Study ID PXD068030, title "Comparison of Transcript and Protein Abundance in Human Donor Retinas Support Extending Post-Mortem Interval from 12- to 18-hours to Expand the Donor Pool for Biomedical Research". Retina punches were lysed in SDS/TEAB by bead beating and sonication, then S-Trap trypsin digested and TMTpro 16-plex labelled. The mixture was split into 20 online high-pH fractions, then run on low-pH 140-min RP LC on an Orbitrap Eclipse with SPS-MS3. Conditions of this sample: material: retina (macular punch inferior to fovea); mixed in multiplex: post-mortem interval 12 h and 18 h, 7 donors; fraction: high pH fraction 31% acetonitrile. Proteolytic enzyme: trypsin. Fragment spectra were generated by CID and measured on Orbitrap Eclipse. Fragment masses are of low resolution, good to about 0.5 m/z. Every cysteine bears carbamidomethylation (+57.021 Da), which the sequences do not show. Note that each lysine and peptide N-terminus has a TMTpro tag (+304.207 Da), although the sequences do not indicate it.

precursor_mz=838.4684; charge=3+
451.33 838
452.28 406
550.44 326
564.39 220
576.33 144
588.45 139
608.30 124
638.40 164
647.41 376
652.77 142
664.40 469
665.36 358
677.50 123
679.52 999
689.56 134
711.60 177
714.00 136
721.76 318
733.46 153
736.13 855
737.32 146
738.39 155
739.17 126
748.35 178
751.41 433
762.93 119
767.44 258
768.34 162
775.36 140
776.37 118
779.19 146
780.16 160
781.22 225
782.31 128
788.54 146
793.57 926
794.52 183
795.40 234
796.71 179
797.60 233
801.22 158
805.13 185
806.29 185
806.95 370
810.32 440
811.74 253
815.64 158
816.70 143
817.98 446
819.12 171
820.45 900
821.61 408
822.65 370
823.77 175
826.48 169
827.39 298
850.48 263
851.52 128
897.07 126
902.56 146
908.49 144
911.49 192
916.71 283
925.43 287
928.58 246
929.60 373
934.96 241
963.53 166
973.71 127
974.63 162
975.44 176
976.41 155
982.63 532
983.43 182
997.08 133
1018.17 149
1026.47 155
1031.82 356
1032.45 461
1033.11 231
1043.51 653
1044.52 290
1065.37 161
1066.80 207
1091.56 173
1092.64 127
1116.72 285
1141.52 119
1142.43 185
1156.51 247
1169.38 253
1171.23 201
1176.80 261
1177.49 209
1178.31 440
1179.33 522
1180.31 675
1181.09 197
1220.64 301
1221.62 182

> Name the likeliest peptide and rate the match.
* FGVLELQEHLDTYNVK (99%)

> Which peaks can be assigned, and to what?
679.52 is b9²⁺ | 793.57 is b11²⁺ | 736.13 is b10²⁺ | 451.33 is y1 | 1043.51 is y6 | 982.63 is b14²⁺ | 664.40 is y3 | 1032.45 is b15²⁺ | 647.41 is y8²⁺ | 1031.82 is y15²⁺ | 550.44 is y2 | 1220.64 is b8 | 1044.52 is y6+i | 850.48 is b5 | 928.58 is y5 | 911.49 is y5-NH3 | 1221.62 is b8+i | 1091.56 is b7 | 963.53 is b6 | 851.52 is b5+i | 1092.64 is b7+i | 897.07 is y12²⁺ | 608.30 is b3